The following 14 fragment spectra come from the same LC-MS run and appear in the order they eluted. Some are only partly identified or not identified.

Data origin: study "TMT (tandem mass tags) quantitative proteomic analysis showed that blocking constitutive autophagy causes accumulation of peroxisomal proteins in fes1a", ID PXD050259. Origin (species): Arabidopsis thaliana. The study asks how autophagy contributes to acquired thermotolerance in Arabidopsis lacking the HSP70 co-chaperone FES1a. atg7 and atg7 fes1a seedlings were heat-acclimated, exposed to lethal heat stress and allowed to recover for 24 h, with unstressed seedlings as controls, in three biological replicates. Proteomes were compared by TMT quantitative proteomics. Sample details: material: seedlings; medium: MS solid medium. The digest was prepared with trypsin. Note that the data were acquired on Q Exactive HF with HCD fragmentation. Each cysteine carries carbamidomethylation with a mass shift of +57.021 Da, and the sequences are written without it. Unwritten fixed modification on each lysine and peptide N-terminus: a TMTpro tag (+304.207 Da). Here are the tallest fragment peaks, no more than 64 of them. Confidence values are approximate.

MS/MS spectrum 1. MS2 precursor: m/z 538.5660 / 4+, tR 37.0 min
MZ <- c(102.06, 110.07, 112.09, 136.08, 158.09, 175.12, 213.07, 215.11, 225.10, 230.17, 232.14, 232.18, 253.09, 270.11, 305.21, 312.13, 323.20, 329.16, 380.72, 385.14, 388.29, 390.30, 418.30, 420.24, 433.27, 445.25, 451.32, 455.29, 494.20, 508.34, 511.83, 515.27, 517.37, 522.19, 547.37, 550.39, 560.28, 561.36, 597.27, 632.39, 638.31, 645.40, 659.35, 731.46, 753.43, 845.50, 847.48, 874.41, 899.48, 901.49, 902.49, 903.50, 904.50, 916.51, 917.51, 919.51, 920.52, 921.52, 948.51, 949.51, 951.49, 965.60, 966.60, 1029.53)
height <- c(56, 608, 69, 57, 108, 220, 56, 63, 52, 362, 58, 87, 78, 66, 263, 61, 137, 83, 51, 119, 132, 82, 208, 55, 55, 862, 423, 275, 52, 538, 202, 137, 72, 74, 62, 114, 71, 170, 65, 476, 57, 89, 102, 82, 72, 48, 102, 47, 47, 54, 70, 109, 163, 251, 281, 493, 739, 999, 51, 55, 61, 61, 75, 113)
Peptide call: GKDLVPGDDHGK via the M+1 peak
Assignment confidence: 99%
Elemental formula: C76[13C]21H159N19[15N]6O28; Monoisotopic mass: 2149.2313 Da; Precursor neutral mass: 2150.235 Da (M+1 peak)
Ion assignments:
110.07	imm(H)
270.11	PGD internal
305.21	whole tag
323.20	y3^2
380.72	y4^2
385.14	PGDD internal
451.32	y1
455.29	b3^2
508.34	y2
511.83	b4^2
515.27	y7^2
522.19	PGDDH internal
561.36	b5^2
645.40	y3
753.43	b9^2
1029.53	y7

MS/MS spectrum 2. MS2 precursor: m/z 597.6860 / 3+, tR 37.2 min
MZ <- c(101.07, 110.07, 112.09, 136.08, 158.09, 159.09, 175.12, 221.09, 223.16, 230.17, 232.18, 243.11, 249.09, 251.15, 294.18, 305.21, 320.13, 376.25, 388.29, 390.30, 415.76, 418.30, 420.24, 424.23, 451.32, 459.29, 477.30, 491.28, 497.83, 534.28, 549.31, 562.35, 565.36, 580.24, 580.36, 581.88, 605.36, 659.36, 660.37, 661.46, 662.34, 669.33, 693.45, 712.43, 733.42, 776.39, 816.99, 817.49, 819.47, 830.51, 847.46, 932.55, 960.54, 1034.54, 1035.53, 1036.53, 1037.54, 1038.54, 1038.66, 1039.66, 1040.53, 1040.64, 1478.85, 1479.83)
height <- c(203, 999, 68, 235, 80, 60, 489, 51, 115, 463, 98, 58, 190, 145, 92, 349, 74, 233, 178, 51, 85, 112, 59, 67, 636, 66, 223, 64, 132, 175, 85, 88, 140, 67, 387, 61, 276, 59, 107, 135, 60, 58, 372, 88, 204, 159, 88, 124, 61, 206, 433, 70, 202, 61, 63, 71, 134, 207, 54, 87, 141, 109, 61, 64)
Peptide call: ATQQNIHLEK via the M+1 peak
Assignment confidence: 99%
Elemental formula: C66[13C]14H134N18[15N]4O23; Monoisotopic mass: 1789.0343 Da; Source protein: Vacuolar-sorting protein BRO1 (BRO1, F4HXZ1); Precursor neutral mass: 1790.036 Da (M+1 peak)
Ion assignments:
101.07	imm(Q)
110.07	imm(H)
223.16	IH-CO internal
243.11	QN internal
251.15	IH internal
305.21	whole tag
376.25	b1
415.76	y4^2
451.32	y1
459.29	b2-H2O
477.30	b2
549.31	b7^2
562.35	y2-H2O
580.36	y2
605.36	b3
693.45	y3
733.42	b4
819.47	a5
830.51	y4
847.46	b5
932.55	a6
960.54	b6

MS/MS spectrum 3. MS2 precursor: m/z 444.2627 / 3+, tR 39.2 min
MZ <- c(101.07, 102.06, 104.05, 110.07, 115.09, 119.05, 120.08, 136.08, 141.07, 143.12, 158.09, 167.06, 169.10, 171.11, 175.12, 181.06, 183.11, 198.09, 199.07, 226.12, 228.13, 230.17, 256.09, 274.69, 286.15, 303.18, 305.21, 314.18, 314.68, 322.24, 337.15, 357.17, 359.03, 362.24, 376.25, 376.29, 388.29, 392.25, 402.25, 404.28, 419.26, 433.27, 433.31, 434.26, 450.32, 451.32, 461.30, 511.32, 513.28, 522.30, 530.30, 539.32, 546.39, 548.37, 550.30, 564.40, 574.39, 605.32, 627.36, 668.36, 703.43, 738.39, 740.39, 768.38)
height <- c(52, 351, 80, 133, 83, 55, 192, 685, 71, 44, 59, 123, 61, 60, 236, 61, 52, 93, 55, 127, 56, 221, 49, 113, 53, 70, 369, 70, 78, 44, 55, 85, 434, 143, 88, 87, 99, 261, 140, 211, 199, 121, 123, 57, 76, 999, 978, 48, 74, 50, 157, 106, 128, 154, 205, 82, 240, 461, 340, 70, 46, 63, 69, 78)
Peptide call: VGIEPQVQR via the M+1 peak
Assignment confidence: 90%
Elemental formula: C52[13C]7H101N15[15N]2O17; Monoisotopic mass: 1328.7737 Da; Source protein: Serine protease SPPA, chloroplastic (SPPA, Q9C9C0); Precursor neutral mass: 1329.766 Da (M+1 peak)
Ion assignments:
101.07	imm(Q)
102.06	imm(E)
158.09	y1-NH3
175.12	y1
286.15	y2-NH3
303.18	y2
305.21	whole tag
314.18	y5^2
314.68	y5^2 M+1
376.29	a1
402.25	y3
404.28	b1
433.31	a2
461.30	b2
513.28	y4-NH3
530.30	y4
546.39	a3
574.39	b3
627.36	y5
703.43	b4
738.39	y6-H2O

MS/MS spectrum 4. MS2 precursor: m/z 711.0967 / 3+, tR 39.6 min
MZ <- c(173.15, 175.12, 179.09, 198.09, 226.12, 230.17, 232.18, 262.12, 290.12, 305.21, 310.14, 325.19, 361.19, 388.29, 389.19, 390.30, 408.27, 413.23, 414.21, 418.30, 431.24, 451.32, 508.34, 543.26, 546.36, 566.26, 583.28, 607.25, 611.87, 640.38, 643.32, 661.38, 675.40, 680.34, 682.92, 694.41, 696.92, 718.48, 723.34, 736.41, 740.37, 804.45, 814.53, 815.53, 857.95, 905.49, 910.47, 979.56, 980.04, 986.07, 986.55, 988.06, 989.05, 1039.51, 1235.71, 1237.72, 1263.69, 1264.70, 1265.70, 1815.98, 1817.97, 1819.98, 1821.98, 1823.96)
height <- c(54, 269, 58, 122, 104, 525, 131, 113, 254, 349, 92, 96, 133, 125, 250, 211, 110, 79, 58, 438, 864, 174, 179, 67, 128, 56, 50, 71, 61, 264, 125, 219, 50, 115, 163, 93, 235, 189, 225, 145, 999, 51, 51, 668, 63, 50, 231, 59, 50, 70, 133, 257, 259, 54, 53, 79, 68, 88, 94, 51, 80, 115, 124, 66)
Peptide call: IQEETVKNEK via the M+1 peak
Assignment confidence: 85%
Also possible: anything else (confidence 15%)
Elemental formula: C75[13C]21H163N17[15N]6O29; Monoisotopic mass: 2129.2514 Da; Precursor neutral mass: 2130.268 Da (M+1 peak)
Ion assignments:
305.21	whole tag
390.30	a1
418.30	b1
451.32	y1
546.36	b2
675.40	b3
694.41	y3
804.45	b4
905.49	b5
986.55	b6-H2O

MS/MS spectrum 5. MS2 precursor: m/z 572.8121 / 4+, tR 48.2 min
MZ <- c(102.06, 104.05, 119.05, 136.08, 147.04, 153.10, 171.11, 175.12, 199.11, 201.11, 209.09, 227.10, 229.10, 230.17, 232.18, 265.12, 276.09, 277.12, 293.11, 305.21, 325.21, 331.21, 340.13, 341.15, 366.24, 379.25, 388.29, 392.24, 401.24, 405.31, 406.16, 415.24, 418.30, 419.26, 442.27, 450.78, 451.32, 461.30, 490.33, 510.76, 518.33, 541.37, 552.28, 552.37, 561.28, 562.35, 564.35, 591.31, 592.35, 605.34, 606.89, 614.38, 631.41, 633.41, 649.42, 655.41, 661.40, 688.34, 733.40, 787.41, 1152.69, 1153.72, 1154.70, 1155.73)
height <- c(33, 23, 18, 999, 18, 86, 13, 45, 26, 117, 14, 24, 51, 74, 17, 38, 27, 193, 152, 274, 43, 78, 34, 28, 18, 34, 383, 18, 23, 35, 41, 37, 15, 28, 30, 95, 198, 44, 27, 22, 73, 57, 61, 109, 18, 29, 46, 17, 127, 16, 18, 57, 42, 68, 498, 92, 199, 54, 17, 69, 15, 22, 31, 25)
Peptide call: HYQTGETLPENVYK via the M+1 peak
Assignment confidence: 75%
Also possible: anything else (confidence 25%)
Precursor neutral mass: 2287.219 Da (M+1 peak)
Ion assignments:
102.06	imm(E)
136.08	imm(Y)
305.21	whole tag
341.15	PEN internal
442.27	b1
451.32	y1
510.76	b6^2
552.28	b7-H2O^2
561.28	b7^2
605.34	b2
614.38	y2
733.40	b3

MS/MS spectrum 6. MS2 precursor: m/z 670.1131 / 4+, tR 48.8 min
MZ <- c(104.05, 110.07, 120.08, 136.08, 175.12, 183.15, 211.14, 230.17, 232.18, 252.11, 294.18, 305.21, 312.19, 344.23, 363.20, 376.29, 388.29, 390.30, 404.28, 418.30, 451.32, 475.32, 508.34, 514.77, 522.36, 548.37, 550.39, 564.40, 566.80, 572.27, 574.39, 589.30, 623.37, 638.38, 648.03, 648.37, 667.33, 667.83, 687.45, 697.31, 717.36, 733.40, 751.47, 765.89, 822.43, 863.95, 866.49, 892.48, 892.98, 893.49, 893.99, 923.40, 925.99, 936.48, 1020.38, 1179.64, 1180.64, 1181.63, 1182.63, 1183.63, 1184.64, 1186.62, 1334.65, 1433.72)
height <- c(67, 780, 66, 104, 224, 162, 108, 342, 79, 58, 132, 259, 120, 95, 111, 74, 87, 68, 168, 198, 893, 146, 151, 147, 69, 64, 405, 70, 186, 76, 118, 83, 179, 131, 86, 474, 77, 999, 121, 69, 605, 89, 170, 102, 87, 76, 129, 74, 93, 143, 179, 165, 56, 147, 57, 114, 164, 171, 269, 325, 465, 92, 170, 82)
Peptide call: LRDQEADSDVPITMNHVK via the M+1 peak
Assignment confidence: 95%
Elemental formula: C102[13C]14H192N28[15N]4O37S; Monoisotopic mass: 2675.4198 Da; Precursor neutral mass: 2676.423 Da (M+1 peak)
Ion assignments:
104.05	imm(M)
110.07	imm(H)
183.15	PI-CO internal
211.14	PI internal
252.11	NH internal
294.18	PIT-H2O internal
305.21	whole tag
312.19	PIT internal
344.23	y3^2
390.30	a1
418.30	b1
451.32	y1
550.39	y2
566.80	b7^2
667.83	b9^2
687.45	y3
717.36	b10^2
765.89	b11^2
822.43	b12^2
863.95	b13-H2O^2
1334.65	b9
1433.72	b10

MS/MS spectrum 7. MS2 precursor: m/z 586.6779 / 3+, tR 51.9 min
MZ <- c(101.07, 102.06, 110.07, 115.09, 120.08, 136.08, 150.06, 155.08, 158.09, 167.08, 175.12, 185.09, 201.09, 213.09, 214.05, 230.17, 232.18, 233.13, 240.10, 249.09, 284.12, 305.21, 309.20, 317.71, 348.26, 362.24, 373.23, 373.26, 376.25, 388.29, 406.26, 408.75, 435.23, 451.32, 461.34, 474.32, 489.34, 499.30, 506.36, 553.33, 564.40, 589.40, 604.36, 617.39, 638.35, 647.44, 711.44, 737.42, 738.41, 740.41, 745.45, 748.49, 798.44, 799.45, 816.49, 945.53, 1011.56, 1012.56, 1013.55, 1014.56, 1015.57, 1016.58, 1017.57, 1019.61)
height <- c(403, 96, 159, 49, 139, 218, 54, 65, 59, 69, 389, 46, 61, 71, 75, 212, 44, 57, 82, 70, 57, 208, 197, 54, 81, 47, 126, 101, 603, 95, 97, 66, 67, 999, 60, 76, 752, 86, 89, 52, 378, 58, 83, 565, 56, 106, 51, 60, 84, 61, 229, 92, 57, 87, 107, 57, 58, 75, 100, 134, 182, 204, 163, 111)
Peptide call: AIQQAETM(+15.99)IK via the M+1 peak
Assignment confidence: 99%
Elemental formula: C64[13C]14H135N15[15N]4O23S; Monoisotopic mass: 1756.0050 Da; Precursor neutral mass: 1757.012 Da (M+1 peak)
Ion assignments:
101.07	imm(Q)
102.06	imm(E)
201.09	AE internal
249.09	TM(+15.99) internal
305.21	whole tag
348.26	a1
376.25	b1
451.32	y1
461.34	a2
489.34	b2
564.40	y2
589.40	a3
617.39	b3
647.44	y3-CH4SO
711.44	y3
745.45	b4
748.49	y4-CH4SO
816.49	b5
945.53	b6
1012.56	y6

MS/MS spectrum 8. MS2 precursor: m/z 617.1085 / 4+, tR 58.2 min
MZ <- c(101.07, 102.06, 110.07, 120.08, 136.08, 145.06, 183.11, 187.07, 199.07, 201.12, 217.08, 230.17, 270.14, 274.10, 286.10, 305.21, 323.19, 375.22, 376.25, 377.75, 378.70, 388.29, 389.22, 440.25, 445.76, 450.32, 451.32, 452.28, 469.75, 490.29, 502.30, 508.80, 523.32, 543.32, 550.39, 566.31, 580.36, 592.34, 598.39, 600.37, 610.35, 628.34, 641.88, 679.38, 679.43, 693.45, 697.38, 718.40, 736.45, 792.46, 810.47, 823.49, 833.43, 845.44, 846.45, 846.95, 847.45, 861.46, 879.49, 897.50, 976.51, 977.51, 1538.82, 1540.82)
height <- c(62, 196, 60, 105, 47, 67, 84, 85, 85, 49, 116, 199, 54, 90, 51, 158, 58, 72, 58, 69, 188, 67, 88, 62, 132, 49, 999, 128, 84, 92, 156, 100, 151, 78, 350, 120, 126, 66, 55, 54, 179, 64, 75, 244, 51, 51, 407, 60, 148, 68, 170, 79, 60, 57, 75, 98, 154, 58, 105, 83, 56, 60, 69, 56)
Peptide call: THPHLLPVTVDEQLEK via the M+1 peak
Assignment confidence: 98%
Elemental formula: C99[13C]14H184N24[15N]4O32; Monoisotopic mass: 2463.3983 Da; Precursor neutral mass: 2464.405 Da (M+1 peak)
Ion assignments:
101.07	imm(Q)
102.06	imm(E)
110.07	imm(H)
305.21	whole tag
389.22	b4^2
445.76	b5^2
451.32	y1
502.30	b6^2
543.32	b2
580.36	y2
600.37	b8^2
641.88	b9-H2O^2
693.45	y3

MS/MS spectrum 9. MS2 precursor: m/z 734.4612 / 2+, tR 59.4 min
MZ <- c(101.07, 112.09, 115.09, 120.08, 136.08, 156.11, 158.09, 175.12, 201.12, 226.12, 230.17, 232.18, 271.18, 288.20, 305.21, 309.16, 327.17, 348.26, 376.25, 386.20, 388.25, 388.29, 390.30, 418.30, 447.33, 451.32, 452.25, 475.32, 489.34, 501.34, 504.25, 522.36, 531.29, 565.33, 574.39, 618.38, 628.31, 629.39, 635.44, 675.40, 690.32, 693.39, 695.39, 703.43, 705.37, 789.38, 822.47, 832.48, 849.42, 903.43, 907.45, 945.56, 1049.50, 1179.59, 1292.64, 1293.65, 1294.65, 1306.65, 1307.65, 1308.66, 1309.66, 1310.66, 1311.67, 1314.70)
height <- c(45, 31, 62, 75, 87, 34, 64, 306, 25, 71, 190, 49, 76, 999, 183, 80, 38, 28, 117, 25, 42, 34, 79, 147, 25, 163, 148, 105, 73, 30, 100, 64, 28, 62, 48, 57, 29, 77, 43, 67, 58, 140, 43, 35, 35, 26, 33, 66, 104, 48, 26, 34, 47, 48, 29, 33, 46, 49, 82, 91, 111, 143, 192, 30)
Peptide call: AVVEELAK via the M+1 peak
Assignment confidence: 90%
Elemental formula: C54[13C]14H117N11[15N]4O19; Monoisotopic mass: 1465.9001 Da; Source protein: Tropinone reductase homolog At5g06060 (At5g06060, Q9LHT0); Precursor neutral mass: 1466.908 Da (M+1 peak)
Ion assignments:
305.21	whole tag
348.26	a1
376.25	b1
447.33	a2
451.32	y1
475.32	b2
522.36	y2
574.39	b3
635.44	y3
703.43	b4
832.48	b5
945.56	b6

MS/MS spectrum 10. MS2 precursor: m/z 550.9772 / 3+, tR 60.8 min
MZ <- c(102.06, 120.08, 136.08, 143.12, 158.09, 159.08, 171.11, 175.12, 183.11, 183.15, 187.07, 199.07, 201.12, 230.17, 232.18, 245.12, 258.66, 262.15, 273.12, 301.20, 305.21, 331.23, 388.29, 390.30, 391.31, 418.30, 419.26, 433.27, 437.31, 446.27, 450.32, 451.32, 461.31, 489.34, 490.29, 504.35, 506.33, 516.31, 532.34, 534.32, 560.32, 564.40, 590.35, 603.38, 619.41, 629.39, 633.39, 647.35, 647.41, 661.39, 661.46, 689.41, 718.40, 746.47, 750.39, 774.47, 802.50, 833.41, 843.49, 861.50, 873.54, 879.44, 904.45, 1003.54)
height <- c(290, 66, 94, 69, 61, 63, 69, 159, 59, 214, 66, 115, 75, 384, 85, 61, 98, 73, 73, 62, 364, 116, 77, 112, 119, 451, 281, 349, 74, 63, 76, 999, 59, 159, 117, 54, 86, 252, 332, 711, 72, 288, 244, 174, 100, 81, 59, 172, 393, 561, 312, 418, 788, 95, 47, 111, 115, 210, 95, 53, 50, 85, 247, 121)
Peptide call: QTIVADASNALSR via the M+1 peak
Assignment confidence: 99%
Elemental formula: C63[13C]7H121N19[15N]2O24; Monoisotopic mass: 1648.9069 Da; Source protein: Peroxisomal acyl-coenzyme A oxidase 1 (ACX1, O65202); Precursor neutral mass: 1649.910 Da (M+1 peak)
Ion assignments:
158.09	y1-NH3
175.12	y1
245.12	y2-NH3
262.15	y2
273.12	ASN internal
305.21	whole tag
433.27	b1
446.27	y4
506.33	a2
516.31	b2-H2O
534.32	b2
560.32	y5
619.41	a3
629.39	b3-H2O
647.35	y6
647.41	b3
746.47	b4
833.41	y8
904.45	y9

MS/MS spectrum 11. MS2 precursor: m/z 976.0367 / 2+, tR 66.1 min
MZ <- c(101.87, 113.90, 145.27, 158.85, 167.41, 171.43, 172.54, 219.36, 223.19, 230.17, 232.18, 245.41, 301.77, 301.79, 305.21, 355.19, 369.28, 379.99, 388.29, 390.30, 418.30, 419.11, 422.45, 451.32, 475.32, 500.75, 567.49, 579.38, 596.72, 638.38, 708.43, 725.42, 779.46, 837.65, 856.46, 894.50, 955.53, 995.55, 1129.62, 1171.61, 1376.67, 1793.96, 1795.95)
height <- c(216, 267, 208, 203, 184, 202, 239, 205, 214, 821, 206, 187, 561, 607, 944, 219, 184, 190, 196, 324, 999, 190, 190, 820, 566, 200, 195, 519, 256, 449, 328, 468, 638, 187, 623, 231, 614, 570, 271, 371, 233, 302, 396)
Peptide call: IGYSMVTDAEQK via the M+1 peak
Assignment confidence: 99%
Elemental formula: C73[13C]14H142N16[15N]4O27S; Monoisotopic mass: 1949.0425 Da; Precursor neutral mass: 1950.059 Da (M+1 peak)
Ion assignments:
305.21	whole tag
390.30	a1
418.30	b1
451.32	y1
475.32	b2
579.38	y2
638.38	b3
708.43	y3
725.42	b4
779.46	y4
856.46	b5
894.50	y5
955.53	b6
995.55	y6
1171.61	b8

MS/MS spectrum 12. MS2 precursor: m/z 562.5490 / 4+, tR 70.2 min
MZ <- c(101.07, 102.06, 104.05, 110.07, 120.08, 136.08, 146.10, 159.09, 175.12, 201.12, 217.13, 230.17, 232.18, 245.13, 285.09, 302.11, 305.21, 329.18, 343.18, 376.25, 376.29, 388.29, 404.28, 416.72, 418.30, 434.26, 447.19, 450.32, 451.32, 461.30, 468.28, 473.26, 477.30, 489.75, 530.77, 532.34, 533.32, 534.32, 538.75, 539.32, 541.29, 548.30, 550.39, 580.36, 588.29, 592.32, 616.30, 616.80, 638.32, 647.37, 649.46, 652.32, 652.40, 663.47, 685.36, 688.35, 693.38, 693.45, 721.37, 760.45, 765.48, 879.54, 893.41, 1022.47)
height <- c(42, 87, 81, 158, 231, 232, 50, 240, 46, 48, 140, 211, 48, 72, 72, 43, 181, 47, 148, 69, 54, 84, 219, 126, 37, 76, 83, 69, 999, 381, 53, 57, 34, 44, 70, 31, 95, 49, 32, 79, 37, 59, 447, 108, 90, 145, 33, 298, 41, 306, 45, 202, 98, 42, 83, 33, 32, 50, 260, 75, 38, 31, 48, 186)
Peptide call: ENHFLDDGAYMVVK via the M+1 peak
Assignment confidence: 99%
Elemental formula: C89[13C]14H158N20[15N]4O29S; Monoisotopic mass: 2245.1698 Da; Precursor neutral mass: 2246.167 Da (M+1 peak)
Ion assignments:
102.06	imm(E)
104.05	imm(M)
110.07	imm(H)
120.08	imm(F)
136.08	imm(Y)
305.21	whole tag
343.18	b3^2
416.72	b4^2
434.26	b1
451.32	y1
473.26	b5^2
530.77	b6^2
548.30	b2
550.39	y2
588.29	b7^2
616.80	b8^2
649.46	y3
652.32	b9^2
685.36	b3

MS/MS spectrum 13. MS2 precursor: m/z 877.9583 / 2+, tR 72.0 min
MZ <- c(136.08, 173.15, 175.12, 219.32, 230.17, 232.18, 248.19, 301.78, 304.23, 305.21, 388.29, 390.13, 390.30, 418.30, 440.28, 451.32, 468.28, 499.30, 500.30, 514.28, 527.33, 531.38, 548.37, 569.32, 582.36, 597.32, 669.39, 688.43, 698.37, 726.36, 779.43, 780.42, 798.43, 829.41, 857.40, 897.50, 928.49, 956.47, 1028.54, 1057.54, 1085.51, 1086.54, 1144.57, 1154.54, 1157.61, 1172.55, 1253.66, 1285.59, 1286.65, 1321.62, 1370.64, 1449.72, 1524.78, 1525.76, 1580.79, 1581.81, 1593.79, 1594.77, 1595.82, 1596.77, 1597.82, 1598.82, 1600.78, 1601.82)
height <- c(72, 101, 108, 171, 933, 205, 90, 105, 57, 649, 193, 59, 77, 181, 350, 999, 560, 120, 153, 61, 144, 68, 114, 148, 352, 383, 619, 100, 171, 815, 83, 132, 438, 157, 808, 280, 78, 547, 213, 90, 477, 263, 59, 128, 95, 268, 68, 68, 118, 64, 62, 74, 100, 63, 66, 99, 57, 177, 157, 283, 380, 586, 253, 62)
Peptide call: YEEMVESMK via the M+1 peak
Assignment confidence: 99%
Elemental formula: C64[13C]14H126N12[15N]4O24S2; Monoisotopic mass: 1752.8923 Da; Precursor neutral mass: 1753.902 Da (M+1 peak)
Ion assignments:
136.08	imm(Y)
305.21	whole tag
390.13	EEM internal
440.28	a1
451.32	y1
468.28	b1
569.32	a2
582.36	y2
597.32	b2
669.39	y3
698.37	a3
726.36	b3
780.42	y4-H2O
798.43	y4
829.41	a4
857.40	b4
897.50	y5
956.47	b5
1028.54	y6
1085.51	b6
1154.54	b7-H2O
1172.55	b7

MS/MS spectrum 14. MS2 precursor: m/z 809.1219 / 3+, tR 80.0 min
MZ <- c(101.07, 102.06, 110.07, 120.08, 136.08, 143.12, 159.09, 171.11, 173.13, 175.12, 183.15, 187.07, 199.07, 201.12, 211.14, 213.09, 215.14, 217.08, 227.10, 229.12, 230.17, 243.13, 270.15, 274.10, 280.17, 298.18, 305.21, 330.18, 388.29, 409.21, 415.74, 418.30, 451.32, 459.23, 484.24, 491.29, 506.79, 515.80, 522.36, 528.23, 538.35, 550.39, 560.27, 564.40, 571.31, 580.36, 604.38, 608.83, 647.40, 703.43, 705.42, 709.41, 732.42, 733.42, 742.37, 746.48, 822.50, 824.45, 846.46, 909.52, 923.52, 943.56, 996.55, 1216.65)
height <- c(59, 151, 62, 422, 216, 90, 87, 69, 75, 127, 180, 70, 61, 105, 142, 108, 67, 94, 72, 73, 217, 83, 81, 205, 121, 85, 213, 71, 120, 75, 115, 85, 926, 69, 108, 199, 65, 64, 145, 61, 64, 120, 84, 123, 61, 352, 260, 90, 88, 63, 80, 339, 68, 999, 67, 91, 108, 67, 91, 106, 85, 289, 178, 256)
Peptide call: WIEPLSEGLVSSLEEK via the M+1 peak
Assignment confidence: 99%
Elemental formula: C98[13C]14H180N20[15N]4O34; Monoisotopic mass: 2423.3445 Da; Precursor neutral mass: 2424.344 Da (M+1 peak)
Ion assignments:
102.06	imm(E)
143.12	GL-CO internal
159.09	imm(W)
171.11	GL internal
173.13	LS-CO internal
183.15	PL-CO internal
187.07	EG internal
199.07	SE-H2O internal
201.12	LS internal
211.14	PL internal
215.14	IE-CO internal
217.08	SE internal
227.10	EP internal
243.13	IE internal
274.10	SEG internal
280.17	PLS-H2O internal
298.18	PLS internal
305.21	whole tag
451.32	y1
484.24	PLSEG internal
491.29	b1
580.36	y2
604.38	b2
705.42	a3
709.41	y3
733.42	b3
909.52	y5
943.56	b5
996.55	y6
1216.65	b8